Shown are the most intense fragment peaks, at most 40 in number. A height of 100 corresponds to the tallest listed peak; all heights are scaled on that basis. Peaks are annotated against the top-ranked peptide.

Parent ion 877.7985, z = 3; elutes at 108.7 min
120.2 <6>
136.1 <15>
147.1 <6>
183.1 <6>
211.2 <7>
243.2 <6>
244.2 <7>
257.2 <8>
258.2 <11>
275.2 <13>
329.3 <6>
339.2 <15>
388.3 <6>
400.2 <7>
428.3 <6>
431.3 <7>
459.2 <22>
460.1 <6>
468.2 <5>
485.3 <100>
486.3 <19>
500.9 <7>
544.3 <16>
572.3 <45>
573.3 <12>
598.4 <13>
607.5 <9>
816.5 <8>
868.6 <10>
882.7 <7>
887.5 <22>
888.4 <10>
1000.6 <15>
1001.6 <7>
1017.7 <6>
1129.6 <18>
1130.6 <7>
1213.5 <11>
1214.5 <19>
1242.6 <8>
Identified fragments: 485.3 y4, 572.3 b5, 459.2 b4, 887.5 b8, 486.3 y4 isotope, 1129.6 b10, 544.3 a5, 1000.6 b9, 136.1 imm. Y, 598.4 y5, 275.2 y2, 573.3 b5 isotope, 258.2 y2-NH3, 868.6 y8, 888.4 b8 isotope, 816.5 b7, 1242.6 b11, 257.2 y2-H2O, 500.9 b9++, 431.3 a4, 1001.6 b9 isotope, 882.7 b15++, 1130.6 b10 isotope, 243.2 y4++, 120.2 imm. F, 1017.7 b18++, 147.1 y1, 460.1 b4 isotope, 388.3 y3, 468.2 y4-NH3
Call: [Gln->pyro-Glu]-QPLHIPFAIELYDNEGNVIPLQK - 0.99
Modified residues: cyclisation to pyroglutamate on the N-terminus | Elemental formula: C123H187N29O35 | Calculated mass: 2630.3744 Da | Bonds covered: 13 of 22 | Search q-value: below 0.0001 | Residues whose order the peaks leave open: Q1-H4, P6-F7, Y12-E15, G16-V18

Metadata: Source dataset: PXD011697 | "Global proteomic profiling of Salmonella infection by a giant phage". Sample details: organism: Salmonella enterica serovar Typhimurium; material: cells; medium: M9CA medium with glucose. Cleaved with trypsin. Analysis was carried out on Orbitrap Fusion Lumos. Fragment m/z values are accurate only to about 0.5.